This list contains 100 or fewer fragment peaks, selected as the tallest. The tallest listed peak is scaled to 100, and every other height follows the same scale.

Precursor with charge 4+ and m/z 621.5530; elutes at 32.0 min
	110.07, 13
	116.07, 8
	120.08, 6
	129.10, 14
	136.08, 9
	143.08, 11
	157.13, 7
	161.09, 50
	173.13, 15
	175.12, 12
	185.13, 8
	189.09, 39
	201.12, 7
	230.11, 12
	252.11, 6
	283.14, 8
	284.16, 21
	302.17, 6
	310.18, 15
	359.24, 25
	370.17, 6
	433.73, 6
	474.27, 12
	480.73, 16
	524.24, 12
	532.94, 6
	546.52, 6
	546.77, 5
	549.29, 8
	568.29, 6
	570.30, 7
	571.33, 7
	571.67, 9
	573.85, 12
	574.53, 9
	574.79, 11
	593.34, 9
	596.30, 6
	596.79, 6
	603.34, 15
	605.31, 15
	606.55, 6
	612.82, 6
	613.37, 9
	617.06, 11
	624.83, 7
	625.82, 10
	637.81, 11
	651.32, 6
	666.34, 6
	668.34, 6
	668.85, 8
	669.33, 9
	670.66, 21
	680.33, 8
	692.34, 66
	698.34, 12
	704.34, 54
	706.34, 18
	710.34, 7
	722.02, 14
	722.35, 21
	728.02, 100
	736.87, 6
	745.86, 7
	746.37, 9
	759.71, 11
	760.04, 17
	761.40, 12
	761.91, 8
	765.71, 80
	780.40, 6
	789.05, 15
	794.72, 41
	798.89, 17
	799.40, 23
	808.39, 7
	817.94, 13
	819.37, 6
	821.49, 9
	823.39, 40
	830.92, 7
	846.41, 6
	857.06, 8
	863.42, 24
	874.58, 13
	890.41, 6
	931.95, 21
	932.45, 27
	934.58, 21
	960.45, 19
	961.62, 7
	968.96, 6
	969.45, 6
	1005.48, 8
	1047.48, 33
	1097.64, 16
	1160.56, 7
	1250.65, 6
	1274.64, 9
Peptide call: TSLATFHEGKHNISHMSMDIAR
Assignment confidence: 0.99
Next best: none
PTMs: none | Theoretical neutral mass: 2482.1845 Da | Precursor error: -0.7 ppm | Backbone bonds with an ion: 18 of 21 | From protein: WD repeat and FYVE domain-containing protein 1 (WDFY1, Q8IWB7) | Residues: 357-378 | Protein's organism: Homo sapiens
Identified fragments: 110.07 (immonium H); 120.08 (immonium F); 157.13 (LA-CO internal); 161.09 (a2); 173.13 (SL-CO internal); 175.12 (y1); 185.13 (LA internal); 189.09 (b2); 201.12 (SL internal); 252.11 (HN internal); 284.16 (b3-H2O); 302.17 (b3); 359.24 (y3); 474.27 (y4); 480.73 (y8(2+)); 524.24 (y9(2+)); 574.53 (y20(4+)); 574.79 (y20(4+) isotope); 596.30 (y21(4+)); 596.79 (b11-NH3(2+)); 605.31 (y5); 617.06 (prec-H2O(4+)); 637.81 (y11(2+)); 670.66 (b18(3+)); 692.34 (y6); 704.34 (y18(3+)); 706.34 (y12(2+)); 728.02 (y19(3+)); 765.71 (y20(3+)); 794.72 (y21(3+)); 798.89 (y14(2+)); 799.40 (y14(2+) isotope); 823.39 (y7); 830.92 (b15(2+)); 863.42 (y15(2+)); 931.95 (y16(2+)); 932.45 (y16(2+) isotope); 960.45 (y8); 1005.48 (b18(2+)); 1047.48 (y9); 1160.56 (y10)

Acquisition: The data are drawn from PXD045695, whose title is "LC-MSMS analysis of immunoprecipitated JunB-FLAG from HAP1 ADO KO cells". Sampled organism(s): Homo sapiens. The study asks whether N-terminal cysteine proteins are acetylated by NatA or oxidised by the oxygen-sensing enzyme ADO. Here, FLAG-tagged JunB was immunoprecipitated from ADO knockout HAP1 cells treated with control siRNA or siRNA against NAA10 or NAA20, with two biological replicates each. The JunB N-terminal acetylation status was then determined by LC-MS/MS. Conditions of this sample: strain: HAP1; material: cells; genotype: ADO knockout, transfected with JUNB-FLAG plasmid; health: chronic myelogenous leukemia derived cell line; treatment: non-targeting control siRNA; dose: 25 nM siRNA; medium: IMDM; extract: JUNB-FLAG immunoprecipitation (Flag-Trap), Arg-C digest. Instrument = Orbitrap Eclipse; fragmentation = HCD.